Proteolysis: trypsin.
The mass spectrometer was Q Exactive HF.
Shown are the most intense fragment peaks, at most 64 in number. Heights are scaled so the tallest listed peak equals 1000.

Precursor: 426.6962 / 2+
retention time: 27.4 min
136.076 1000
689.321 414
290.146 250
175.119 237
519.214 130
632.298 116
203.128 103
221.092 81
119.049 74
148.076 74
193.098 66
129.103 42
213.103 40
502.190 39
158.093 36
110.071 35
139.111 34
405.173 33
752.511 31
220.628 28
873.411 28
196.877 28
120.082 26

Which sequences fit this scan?
YGLNDDR
Match confidence: confident

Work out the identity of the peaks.
136.08: imm(Y), 158.09: y(1)-NH3, 175.12: y(1), 193.10: a(2), 221.09: b(2), 290.15: y(2), 405.17: y(3), 502.19: y(4)-NH3, 519.21: y(4), 632.30: y(5), 689.32: y(6)

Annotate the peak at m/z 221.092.
mz=221.092; ion=b(2); description=the first 2 residues (YG), charge 1+

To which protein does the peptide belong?
33-36 kDa outer membrane protein (L292_2584, S7WTB8, Acinetobacter junii), residues 122 to 128.

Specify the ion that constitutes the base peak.
The ion observed at m/z 136.076 is imm(Y). It represents the immonium ion of tyrosine.

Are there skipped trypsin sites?
None present.